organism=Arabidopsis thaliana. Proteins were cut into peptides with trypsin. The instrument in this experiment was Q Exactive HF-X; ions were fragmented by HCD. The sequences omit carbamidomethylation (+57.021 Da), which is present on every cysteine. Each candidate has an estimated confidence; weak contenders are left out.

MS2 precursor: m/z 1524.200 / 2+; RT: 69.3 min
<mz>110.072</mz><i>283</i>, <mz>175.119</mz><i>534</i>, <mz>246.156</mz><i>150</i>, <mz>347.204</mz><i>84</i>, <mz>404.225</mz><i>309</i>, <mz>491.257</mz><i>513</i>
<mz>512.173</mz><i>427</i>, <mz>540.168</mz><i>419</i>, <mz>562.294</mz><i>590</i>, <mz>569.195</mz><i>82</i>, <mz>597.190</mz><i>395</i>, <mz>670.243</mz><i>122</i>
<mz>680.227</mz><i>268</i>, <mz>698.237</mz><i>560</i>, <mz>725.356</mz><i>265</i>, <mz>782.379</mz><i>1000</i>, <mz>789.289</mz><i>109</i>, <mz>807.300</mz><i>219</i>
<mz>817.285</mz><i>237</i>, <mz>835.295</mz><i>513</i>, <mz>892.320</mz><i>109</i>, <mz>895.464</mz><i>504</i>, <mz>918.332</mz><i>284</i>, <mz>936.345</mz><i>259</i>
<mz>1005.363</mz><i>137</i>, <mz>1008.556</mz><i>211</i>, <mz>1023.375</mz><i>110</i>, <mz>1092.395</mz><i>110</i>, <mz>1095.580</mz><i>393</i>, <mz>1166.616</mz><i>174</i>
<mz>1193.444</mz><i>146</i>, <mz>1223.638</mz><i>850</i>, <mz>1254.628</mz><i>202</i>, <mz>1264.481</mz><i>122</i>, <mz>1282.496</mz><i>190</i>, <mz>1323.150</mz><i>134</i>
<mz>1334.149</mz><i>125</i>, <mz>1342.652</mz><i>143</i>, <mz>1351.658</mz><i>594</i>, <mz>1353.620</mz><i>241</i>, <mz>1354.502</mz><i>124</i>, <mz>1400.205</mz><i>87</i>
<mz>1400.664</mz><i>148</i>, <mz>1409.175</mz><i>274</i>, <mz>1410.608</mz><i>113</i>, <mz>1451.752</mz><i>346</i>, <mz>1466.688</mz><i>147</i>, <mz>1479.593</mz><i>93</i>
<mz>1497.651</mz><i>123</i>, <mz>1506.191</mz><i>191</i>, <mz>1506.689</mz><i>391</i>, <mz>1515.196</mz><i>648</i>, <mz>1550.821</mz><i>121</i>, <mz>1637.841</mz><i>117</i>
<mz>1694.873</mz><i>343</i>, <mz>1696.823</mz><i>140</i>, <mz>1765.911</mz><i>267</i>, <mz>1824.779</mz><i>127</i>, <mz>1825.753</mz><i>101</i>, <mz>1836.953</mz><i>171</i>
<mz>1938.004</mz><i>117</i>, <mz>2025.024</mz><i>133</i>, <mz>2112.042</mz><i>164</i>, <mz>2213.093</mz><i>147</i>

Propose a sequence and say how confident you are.
DDDGHGTHTSSTAAGSVVEGASLLGYASGTAR, 0.99

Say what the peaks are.
m/z 782.379: y8
m/z 1223.638: y13
m/z 1515.196: precursor-H2O²⁺
m/z 1351.658: y29²⁺
m/z 562.294: y6
m/z 698.237: b7
m/z 175.119: y1
m/z 835.295: b8
m/z 491.257: y5
m/z 895.464: y9
m/z 512.173: a5
m/z 540.168: b5
m/z 597.190: b6
m/z 1095.580: y11
m/z 1451.752: y15
m/z 1694.873: y18
m/z 404.225: y4
m/z 918.332: b9-H2O
m/z 110.072: imm H
m/z 1409.175: y30²⁺
m/z 680.227: b7-H2O
m/z 1765.911: y19
m/z 725.356: y7
m/z 936.345: b9
m/z 817.285: b8-H2O
m/z 807.300: a8
m/z 1008.556: y10
m/z 1254.628: y27²⁺
m/z 1282.496: b13
m/z 1166.616: y12
m/z 1836.953: y20
m/z 2112.042: y23
m/z 246.156: y2
m/z 1400.664: y30-NH3²⁺
m/z 1466.688: y31²⁺
m/z 2213.093: y24
m/z 1193.444: b12-H2O
m/z 1342.652: y29-H2O²⁺
m/z 1005.363: b10-H2O
m/z 1323.150: y28²⁺
m/z 2025.024: y22
m/z 1824.779: b19
m/z 1264.481: b13-H2O
m/z 670.243: a7
m/z 1550.821: y16
m/z 1637.841: y17
m/z 1938.004: y21
m/z 1023.375: b10
m/z 1092.395: b11-H2O
m/z 347.204: y3
m/z 569.195: a6

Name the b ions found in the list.
b5, b6, b7, b8, b9, b10, b13 and b19.